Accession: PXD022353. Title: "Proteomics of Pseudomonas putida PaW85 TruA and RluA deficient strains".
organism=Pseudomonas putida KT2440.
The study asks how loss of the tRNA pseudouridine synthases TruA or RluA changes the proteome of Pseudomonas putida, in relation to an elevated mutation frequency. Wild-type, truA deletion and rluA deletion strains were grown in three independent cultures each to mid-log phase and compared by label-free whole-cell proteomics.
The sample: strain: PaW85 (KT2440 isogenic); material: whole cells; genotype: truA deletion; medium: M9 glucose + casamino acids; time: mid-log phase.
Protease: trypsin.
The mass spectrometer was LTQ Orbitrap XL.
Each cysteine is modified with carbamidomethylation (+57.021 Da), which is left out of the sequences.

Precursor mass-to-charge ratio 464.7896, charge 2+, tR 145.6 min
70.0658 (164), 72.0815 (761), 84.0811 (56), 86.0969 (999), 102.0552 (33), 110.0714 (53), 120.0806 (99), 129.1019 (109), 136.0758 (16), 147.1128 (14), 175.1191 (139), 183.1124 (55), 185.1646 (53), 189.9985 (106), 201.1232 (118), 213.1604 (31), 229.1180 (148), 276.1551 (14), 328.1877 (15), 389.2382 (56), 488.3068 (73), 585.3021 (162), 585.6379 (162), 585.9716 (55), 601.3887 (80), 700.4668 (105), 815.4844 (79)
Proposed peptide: LDVLVLEK
Posterior probability: 98%
PTMs: none
Elemental formula: C43H77N9O13
Mass error: +0.6 ppm
Backbone bonds with an ion: 7 of 7
Neutral mass: 927.565 Da
Identified fragments: y1 at 147.1128, y2 at 276.1551, y3 at 389.2382, y4 at 488.3068, y5 at 601.3887, y6 at 700.4668, y7 at 815.4844, b2 at 229.1180, b3 at 328.1877, y1-H2O at 129.1019, a2 at 201.1232, internal VL-CO at 185.1646, internal VL at 213.1604, imm V at 72.0815, imm K-NH3 at 84.0811, imm L/I at 86.0969, imm E at 102.0552